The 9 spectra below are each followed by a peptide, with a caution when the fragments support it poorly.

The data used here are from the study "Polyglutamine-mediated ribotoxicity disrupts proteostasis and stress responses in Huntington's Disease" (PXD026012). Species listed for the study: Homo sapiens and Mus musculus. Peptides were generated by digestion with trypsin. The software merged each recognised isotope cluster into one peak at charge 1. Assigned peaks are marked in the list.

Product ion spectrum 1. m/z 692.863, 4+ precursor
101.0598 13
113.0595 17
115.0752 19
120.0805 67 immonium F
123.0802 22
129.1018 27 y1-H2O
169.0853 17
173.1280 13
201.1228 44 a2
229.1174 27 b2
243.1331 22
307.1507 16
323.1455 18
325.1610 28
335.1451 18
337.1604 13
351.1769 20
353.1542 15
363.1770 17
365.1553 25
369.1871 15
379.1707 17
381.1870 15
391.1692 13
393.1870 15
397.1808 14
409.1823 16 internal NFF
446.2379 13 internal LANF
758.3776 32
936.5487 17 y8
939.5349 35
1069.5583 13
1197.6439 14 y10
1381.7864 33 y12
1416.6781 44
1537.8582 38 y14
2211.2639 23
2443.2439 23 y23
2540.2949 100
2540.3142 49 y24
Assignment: IDPNM(+15.99)KAGATSEGVLANFFNSLLSKK
Probability: 60%
Not ruled out: anything else, 40%
Precursor neutral mass: 2767.423 Da

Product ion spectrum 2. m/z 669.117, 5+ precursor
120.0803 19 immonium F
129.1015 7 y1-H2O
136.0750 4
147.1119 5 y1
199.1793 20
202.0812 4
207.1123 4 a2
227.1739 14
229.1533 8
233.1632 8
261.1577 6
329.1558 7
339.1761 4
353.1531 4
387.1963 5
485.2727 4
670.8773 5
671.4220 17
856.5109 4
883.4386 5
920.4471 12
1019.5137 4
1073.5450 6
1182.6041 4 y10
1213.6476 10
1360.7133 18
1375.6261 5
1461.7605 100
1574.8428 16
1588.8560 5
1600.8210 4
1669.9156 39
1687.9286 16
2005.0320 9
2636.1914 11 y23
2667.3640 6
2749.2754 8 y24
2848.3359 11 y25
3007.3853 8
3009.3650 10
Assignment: FSVC(+57.02)VLGDQQHC(+57.02)DEAKAVDIPHM(+15.99)DIEALK
Probability: 60%
Not ruled out: anything else, 40%
Precursor neutral mass: 3340.549 Da

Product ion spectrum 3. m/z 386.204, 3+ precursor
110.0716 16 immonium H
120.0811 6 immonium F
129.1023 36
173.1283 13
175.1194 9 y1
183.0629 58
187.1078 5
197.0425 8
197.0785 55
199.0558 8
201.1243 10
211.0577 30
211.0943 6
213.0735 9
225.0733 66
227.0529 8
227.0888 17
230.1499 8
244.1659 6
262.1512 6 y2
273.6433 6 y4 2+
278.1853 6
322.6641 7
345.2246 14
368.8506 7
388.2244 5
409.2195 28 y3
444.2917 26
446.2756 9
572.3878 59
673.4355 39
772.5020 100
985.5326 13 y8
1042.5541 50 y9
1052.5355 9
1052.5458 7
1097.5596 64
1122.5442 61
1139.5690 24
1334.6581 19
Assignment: NGVRPSHFSR
Probability: 90%
Molecular formula: C49H77N19O14; Matched intensity: 14%; Source protein: Small ribosomal subunit protein eS19 (Rps19, Q9CZX8); Protein positions: 85-94; Organism: Mus musculus; Precursor neutral mass: 1155.590 Da; Order taken from the database: V3-S6

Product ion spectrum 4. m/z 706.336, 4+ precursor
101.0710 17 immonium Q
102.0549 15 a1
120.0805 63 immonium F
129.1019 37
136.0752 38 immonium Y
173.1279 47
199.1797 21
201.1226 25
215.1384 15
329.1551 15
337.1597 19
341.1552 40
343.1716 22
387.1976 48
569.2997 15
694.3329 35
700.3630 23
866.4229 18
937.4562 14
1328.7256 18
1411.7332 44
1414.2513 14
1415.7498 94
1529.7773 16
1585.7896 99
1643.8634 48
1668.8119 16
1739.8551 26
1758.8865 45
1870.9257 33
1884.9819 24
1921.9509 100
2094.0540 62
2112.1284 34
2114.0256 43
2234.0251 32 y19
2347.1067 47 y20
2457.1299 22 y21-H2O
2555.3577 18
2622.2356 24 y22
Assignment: EAFQLFDRTGDGKILYSQC(+57.02)GDVM(+15.99)R
Probability: 60%
Not ruled out: anything else, 40%
Precursor neutral mass: 2821.315 Da

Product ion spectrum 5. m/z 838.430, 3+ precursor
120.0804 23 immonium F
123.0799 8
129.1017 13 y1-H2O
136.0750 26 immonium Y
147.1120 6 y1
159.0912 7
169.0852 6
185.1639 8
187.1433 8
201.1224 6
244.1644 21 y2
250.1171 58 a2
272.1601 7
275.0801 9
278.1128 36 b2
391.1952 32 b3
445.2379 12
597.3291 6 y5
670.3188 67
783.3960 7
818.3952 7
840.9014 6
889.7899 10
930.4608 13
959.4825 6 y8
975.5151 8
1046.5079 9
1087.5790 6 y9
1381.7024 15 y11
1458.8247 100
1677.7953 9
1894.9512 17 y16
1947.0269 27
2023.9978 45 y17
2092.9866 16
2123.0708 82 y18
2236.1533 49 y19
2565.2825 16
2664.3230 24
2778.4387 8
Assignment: NYIVEDGDIIFFKFNTPQQPK
Probability: 99%
Molecular formula: C118H173N27O34; Matched intensity: 53%; Precursor neutral mass: 2512.268 Da; Order taken from the database: N1-Y2, D6-I10, F14-T16, P17-Q19

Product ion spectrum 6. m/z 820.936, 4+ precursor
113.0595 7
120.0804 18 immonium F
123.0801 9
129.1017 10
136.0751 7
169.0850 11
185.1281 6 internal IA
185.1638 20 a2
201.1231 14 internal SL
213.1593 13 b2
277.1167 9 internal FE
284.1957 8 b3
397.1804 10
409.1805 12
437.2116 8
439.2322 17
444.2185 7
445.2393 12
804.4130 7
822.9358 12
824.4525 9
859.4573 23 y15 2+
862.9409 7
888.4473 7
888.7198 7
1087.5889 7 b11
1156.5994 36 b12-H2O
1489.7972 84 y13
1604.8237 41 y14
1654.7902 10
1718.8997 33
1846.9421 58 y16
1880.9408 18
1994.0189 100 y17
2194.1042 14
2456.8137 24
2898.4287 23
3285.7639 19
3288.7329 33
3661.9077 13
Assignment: LVAVPHGNDIASLFELDPTTLQKTDSFVPR
Probability: 90%
Molecular formula: C148H234N38O46; Matched intensity: 56%; Precursor neutral mass: 3279.715 Da; Order taken from the database: L1-V2, V4-A11, S12-L13, P18-R30

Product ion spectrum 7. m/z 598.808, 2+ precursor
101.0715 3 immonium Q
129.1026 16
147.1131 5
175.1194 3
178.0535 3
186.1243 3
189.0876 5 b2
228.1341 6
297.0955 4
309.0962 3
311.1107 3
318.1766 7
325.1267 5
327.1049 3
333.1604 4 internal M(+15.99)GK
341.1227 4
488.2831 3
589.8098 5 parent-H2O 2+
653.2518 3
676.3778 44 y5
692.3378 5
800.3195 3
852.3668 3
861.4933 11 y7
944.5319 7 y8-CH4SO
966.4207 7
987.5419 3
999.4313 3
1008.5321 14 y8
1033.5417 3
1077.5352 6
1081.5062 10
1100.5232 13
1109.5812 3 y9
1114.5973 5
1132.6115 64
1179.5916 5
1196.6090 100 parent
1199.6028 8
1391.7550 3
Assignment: STM(+15.99)GKPQRLY
Probability: 90%
Molecular formula: C51H85N15O16S; Matched intensity: 48%; Precursor neutral mass: 1195.601 Da; Order taken from the database: G4-K5, P6-Y10

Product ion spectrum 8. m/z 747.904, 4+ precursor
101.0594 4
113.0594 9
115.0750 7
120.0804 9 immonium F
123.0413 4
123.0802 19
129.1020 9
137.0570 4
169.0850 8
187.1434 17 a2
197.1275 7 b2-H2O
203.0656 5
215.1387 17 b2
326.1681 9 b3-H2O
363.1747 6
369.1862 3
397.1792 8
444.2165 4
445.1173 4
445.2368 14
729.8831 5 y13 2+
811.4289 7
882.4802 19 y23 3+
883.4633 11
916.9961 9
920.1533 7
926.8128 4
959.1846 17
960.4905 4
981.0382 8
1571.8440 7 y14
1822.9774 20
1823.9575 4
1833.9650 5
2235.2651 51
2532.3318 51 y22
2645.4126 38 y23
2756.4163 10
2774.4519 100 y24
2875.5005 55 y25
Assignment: ITELTEENVKFIIENTDLAVANSIRR
Probability: 60%
Not ruled out: anything else, 40%
Precursor neutral mass: 2987.587 Da

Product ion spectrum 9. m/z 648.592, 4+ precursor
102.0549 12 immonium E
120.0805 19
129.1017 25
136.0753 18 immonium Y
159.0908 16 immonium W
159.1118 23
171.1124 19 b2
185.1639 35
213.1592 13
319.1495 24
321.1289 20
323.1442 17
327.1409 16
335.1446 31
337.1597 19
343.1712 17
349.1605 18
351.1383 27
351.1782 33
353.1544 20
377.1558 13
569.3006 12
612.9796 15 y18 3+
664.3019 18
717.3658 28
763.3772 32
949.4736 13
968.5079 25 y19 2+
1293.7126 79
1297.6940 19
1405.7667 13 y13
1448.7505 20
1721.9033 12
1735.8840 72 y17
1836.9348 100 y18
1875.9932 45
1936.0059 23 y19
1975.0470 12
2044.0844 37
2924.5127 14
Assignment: LGEWAVVTGGTDGIGKAYAEELAKR
Probability: 60%
Not ruled out: anything else, 40%
Precursor neutral mass: 2590.339 Da